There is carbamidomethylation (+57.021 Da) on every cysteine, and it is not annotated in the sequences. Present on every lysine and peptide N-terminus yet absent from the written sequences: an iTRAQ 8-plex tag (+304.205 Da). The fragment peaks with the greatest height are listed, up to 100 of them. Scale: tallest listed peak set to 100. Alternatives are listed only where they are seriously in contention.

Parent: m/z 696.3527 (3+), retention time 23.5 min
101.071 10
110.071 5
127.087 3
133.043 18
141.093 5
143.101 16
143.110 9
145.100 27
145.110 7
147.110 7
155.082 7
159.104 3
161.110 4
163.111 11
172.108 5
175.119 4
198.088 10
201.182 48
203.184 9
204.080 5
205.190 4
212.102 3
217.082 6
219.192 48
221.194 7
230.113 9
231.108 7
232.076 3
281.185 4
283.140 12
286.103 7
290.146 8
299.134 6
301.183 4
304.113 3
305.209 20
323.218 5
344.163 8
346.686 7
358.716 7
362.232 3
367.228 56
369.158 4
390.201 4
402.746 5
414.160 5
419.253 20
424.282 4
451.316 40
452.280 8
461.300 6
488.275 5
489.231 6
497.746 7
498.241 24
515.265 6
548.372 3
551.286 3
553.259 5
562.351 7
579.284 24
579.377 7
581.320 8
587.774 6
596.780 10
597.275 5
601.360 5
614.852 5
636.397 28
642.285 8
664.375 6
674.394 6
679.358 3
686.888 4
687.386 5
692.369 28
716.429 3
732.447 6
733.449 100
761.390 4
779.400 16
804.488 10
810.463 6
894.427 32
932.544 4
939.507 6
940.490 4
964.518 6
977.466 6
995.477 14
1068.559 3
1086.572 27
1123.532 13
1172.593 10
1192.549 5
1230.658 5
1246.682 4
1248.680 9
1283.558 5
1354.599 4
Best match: unidentified
Measured neutral mass: 2086.036 Da

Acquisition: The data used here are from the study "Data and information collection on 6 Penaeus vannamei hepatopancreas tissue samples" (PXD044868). The sample was prepared from Penaeus vannamei. Sample details: material: hepatopancreas; treatment: white spot syndrome virus infection; time: 12 h post infection. Digestion: trypsin. Acquisition was done on Q Exactive HF.